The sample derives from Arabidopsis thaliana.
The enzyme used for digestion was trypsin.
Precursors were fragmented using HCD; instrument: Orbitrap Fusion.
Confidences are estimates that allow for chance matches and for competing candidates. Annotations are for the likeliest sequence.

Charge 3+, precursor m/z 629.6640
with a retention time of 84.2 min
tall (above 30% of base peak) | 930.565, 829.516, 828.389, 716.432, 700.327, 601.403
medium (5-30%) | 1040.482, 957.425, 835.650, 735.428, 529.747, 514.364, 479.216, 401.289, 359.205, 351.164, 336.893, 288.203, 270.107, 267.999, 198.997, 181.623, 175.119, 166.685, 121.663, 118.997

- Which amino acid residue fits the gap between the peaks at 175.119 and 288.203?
  The distance between the peaks is 113.084, which fits the residue mass of leucine or isoleucine (L/I), 113.084.

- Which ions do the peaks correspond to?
  175.12: y1 +R, 288.20: y2 +I, 401.29: y3 +L, 514.36: y4 +L, 601.40: y5 +S, 716.43: y6 +D, 829.52: y7 +L, 930.57: y8 +T, 359.21: b3 +TTR, 700.33: b6 +PDE, 828.39: b7 +Q, 957.43: b8 +E, 479.22: b8(2+), 529.75: b9(2+) +T, 1040.48: b9-H2O

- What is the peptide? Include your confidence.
  TTRPDEQETLDSLLIR 99%

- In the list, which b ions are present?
  b3, b6, b7, b8 and b9.

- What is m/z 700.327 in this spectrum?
  What appears at m/z 700.327 is b6, namely the first 6 residues (TTRPDE), charge 1+.